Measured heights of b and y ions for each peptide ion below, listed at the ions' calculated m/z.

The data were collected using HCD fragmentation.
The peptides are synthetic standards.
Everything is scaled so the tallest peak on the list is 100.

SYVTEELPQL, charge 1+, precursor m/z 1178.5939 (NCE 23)
260.160: 1 [y2]
350.171: 1 [b3]
357.213: 95 [y3]
451.219: 2 [b4]
470.297: 23 [y4]
580.261: 4 [b5]
599.340: 4 [y5]
709.304: 51 [b6]
728.383: 3 [y6]
822.388: 100 [b7]
829.430: 5 [y7]
919.441: 7 [b8]
928.499: 2 [y8]
1047.499: 9 [b9]

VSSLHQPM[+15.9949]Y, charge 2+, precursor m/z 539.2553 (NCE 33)
182.081: 49 [y1]
187.108: 67 [b2]
274.140: 6 [b3]
326.674: 18 [b6^2+]
329.117: 31 [y2]
375.201: 11 [b7^2+]
426.169: 100 [y3]
446.205: 3 [y7^2+]
448.718: 8 [b8^2+]
524.283: 25 [b5]
652.341: 82 [b6]
691.287: 29 [y5]
749.394: 7 [b7]
804.371: 9 [y6]
891.403: 50 [y7]
896.429: 23 [b8]
978.435: 68 [y8]

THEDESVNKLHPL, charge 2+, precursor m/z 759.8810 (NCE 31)
229.155: 100 [y2]
239.114: 79 [b2]
366.214: 19 [y3]
368.156: 30 [b3]
483.183: 11 [b4]
612.226: 11 [b5]
640.828: 4 [y11^2+]
645.807: 52 [b11^2+]
694.334: 3 [b12^2+]
699.258: 3 [b6]
709.357: 13 [y12^2+]
721.436: 3 [y6]
798.326: 4 [b7]
907.536: 9 [y8]
912.369: 3 [b8]
1151.605: 17 [y10]
1153.548: 8 [b10]
1280.648: 21 [y11]
1290.607: 26 [b11]

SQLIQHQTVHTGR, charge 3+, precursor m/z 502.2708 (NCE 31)
175.119: 3 [y1]
216.098: 72 [b2]
232.140: 5 [y2]
235.627: 8 [y4^2+]
285.161: 1 [y5^2+]
329.182: 21 [b3]
333.188: 12 [y3]
335.685: 1 [y6^2+]
399.714: 3 [y7^2+]
442.266: 1 [b4]
468.244: 48 [y8^2+]
468.749: 15 [b8^2+]
470.247: 28 [y4]
532.273: 20 [y9^2+]
569.315: 10 [y5]
570.325: 1 [b5]
588.815: 46 [y10^2+]
637.336: 4 [b11^2+]
645.357: 100 [y11^2+]
670.363: 21 [y6]
707.383: 1 [b6]
709.387: 1 [y12^2+]
798.422: 23 [y7]
935.481: 19 [y8]
936.490: 6 [b8]
1035.558: 1 [b9]
1063.539: 5 [y9]

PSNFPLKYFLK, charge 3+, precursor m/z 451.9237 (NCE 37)
147.113: 91 [y1]
185.092: 25 [b2]
260.197: 62 [y2]
299.135: 100 [b3]
349.715: 2 [y5^2+]
392.721: 1 [b7^2+]
406.257: 2 [y6^2+]
407.265: 46 [y3]
446.203: 84 [b4]
454.784: 28 [y7^2+]
474.253: 4 [b8^2+]
528.318: 6 [y8^2+]
543.256: 20 [b5]
570.329: 54 [y4]
628.856: 2 [y10^2+]
656.340: 8 [b6]
698.424: 31 [y5]
784.435: 4 [b7]
811.508: 15 [y6]
908.560: 36 [y7]
947.499: 2 [b8]
1055.629: 4 [y8]
1094.567: 1 [b9]

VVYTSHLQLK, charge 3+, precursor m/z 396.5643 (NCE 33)
147.113: 100 [y1]
199.144: 6 [b2]
260.197: 34 [y2]
319.703: 14 [y5^2+]
363.219: 13 [y6^2+]
388.255: 11 [y3]
413.743: 12 [y7^2+]
495.274: 12 [y8^2+]
501.340: 18 [y4]
638.398: 15 [y5]
725.430: 48 [y6]
826.478: 32 [y7]

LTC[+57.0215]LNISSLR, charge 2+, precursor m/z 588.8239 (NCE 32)
175.119: 13 [y1]
215.139: 13 [b2]
288.203: 3 [y2]
375.170: 11 [b3]
375.235: 11 [y3]
462.267: 54 [y4]
481.758: 8 [y8^2+]
488.254: 1 [b4]
532.282: 2 [y9^2+]
575.351: 34 [y5]
602.297: 4 [b5]
689.394: 100 [y6]
715.381: 1 [b6]
802.478: 68 [y7]
962.509: 78 [y8]
1063.556: 17 [y9]

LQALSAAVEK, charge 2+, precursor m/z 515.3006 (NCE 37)
147.113: 31 [y1]
242.150: 100 [b2]
259.153: 3 [y5^2+]
276.155: 43 [y2]
313.187: 37 [b3]
375.224: 39 [y3]
446.261: 31 [y4]
513.303: 24 [b5]
517.298: 26 [y5]
604.330: 61 [y6]
717.414: 36 [y7]
788.451: 89 [y8]
916.510: 10 [y9]

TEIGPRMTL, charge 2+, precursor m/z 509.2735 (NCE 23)
132.102: 11 [y1]
231.098: 92 [b2]
233.150: 3 [y2]
344.182: 14 [b3]
394.228: 41 [y7^2+]
401.203: 5 [b4]
443.726: 12 [b8^2+]
617.344: 25 [y5]
654.357: 2 [b6]
674.365: 86 [y6]
785.397: 6 [b7]
787.449: 100 [y7]
886.445: 18 [b8]

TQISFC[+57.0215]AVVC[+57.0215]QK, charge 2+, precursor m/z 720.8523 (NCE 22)
147.113: 8 [y1]
230.114: 92 [b2]
275.171: 4 [y2]
343.198: 31 [b3]
430.230: 10 [b4]
435.202: 28 [y3]
506.241: 3 [y8^2+]
534.270: 26 [y4]
549.757: 3 [y9^2+]
577.298: 3 [b5]
606.299: 24 [y10^2+]
633.339: 9 [y5]
670.328: 5 [y11^2+]
704.376: 15 [y6]
737.329: 3 [b6]
808.366: 3 [b7]
864.407: 33 [y7]
907.434: 9 [b8]
1006.503: 9 [b9]
1011.475: 27 [y8]
1098.507: 100 [y9]
1166.533: 2 [b10]
1211.591: 80 [y10]
1294.592: 4 [b11]

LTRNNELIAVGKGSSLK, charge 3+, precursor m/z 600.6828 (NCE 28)
147.113: 100 [y1]
215.139: 12 [b2]
260.197: 13 [y2]
364.688: 19 [b6^2+]
388.237: 13 [y8^2+]
421.230: 20 [b7^2+]
423.756: 12 [y9^2+]
480.298: 13 [y10^2+]
491.282: 19 [y5]
513.291: 17 [b9^2+]
676.399: 52 [y7]
728.369: 32 [b6]
775.467: 20 [y8]
841.453: 38 [b7]
846.504: 49 [y9]
959.588: 14 [y10]
1025.574: 15 [b9]

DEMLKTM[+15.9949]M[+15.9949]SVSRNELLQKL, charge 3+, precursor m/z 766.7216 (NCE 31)
132.102: 29 [y1]
245.077: 100 [b2]
260.197: 83 [y2]
376.117: 63 [b3]
388.255: 10 [y3]
489.201: 15 [b4]
617.296: 14 [b5]
841.434: 19 [y14^2+]
842.871: 18 [b14^2+]
905.482: 24 [y15^2+]
955.955: 23 [b16^2+]
962.024: 46 [y16^2+]
1019.984: 19 [b17^2+]